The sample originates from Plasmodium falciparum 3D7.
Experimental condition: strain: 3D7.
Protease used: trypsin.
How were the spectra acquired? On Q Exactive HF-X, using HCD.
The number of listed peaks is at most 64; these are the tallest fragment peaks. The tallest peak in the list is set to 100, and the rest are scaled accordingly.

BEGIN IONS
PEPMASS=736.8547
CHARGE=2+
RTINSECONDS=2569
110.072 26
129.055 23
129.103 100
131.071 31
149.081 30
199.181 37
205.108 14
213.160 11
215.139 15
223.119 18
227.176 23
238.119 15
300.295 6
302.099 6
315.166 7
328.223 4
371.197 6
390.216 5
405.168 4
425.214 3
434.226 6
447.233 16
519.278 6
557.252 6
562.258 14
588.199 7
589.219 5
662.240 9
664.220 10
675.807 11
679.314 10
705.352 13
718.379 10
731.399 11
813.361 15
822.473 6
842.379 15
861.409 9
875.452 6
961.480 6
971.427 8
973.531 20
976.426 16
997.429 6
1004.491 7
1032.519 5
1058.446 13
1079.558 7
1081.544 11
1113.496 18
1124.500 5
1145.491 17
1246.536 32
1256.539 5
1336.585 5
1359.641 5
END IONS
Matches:
  ILTSSEYTQMSGR, probability 99%
Formula: C61H101N17O23S
Calculated mass: 1471.6977 Da
Precursor error: -1.9 ppm
Share of listed intensity explained: 22%
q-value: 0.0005
Residues whose order the peaks leave open: T8-R13
Fragment matches:
- a2+, 199.181
- y11+, 1246.536
- b2+, 227.176
- y10+, 1145.491
- y7+, 842.379
- y9+, 1058.446
- y6+, 679.314
- y8+, 971.427
- y12+, 1359.641
- b3+, 328.223